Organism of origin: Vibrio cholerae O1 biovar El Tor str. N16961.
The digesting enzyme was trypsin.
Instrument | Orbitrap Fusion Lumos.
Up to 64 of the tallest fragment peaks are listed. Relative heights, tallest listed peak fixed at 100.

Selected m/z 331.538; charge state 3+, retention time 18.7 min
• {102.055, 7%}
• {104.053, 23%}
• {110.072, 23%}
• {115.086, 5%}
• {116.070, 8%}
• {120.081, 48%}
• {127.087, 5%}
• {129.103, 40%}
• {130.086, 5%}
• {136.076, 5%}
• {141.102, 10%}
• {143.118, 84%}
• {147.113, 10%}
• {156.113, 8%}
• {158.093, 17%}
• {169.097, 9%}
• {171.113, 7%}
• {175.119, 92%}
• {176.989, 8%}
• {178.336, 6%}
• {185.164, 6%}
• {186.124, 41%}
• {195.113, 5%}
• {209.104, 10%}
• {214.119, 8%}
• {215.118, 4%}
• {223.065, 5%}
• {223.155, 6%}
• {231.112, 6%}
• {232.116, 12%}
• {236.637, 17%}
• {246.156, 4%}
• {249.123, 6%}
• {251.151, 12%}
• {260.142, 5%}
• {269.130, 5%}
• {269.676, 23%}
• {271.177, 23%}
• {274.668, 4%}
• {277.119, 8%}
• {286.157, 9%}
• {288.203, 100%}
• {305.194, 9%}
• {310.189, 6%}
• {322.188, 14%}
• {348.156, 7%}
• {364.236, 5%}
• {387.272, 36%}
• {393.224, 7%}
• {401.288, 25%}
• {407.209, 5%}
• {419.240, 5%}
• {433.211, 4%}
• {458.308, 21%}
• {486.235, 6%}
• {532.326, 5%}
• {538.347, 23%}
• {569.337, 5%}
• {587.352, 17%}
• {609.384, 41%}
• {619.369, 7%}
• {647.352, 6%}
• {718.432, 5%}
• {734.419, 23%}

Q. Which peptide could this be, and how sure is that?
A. GINVAHLIR (prob. 0.99)

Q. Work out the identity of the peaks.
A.
175.119: y1
288.203: y2
401.288: y3
538.347: y4
269.676: y4++
609.384: y5
305.194: y5++
171.113: b2
158.093: y1-NH3
271.177: y2-NH3
143.118: a2
186.124: internal-NV-CO
209.104: internal-AH
214.119: internal-NV
223.155: internal-HL-CO
251.151: internal-HL
322.188: internal-AHL
364.236: internal-HLI
110.072: Imm-H
Another precursor seems to contribute: MKFEAVLR/3 at m/z 331.86, with b2 260.142, y3 387.272, b3 407.209, y4 458.308, y5 587.352, y6 734.419